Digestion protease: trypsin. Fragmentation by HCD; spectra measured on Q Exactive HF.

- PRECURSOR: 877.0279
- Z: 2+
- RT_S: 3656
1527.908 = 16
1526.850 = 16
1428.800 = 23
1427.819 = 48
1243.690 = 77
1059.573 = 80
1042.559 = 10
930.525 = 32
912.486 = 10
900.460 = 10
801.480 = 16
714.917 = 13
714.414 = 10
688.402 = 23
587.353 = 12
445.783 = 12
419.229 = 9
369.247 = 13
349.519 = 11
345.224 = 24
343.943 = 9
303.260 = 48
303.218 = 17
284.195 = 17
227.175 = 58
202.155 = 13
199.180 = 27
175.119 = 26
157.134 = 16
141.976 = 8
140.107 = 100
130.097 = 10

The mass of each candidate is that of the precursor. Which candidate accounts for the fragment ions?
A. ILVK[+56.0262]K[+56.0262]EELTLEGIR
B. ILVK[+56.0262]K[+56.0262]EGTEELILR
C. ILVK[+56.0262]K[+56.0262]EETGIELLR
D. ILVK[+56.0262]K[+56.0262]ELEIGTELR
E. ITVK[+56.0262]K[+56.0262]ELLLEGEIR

Final answer: A, ILVK[+56.0262]K[+56.0262]EELTLEGIR. Looking at matched b and y ions, we get 12 for A, 8 for B, 9 for C, 9 for D and 1 for E.

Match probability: 0.90
Fragment annotation: {"1059.573": "y9", "1243.690": "y10", "227.175": "b2", "1427.819": "y11", "930.525": "y8", "199.180": "a2", "175.119": "y1", "345.224": "y3", "688.402": "y6", "284.195": "internal VK[+56.0262]", "1526.850": "y12", "801.480": "y7", "714.917": "y11++ iso1", "369.247": "internal K[+56.0262]K[+56.0262]", "587.353": "y5", "714.414": "y11++", "1042.559": "y9-NH3"}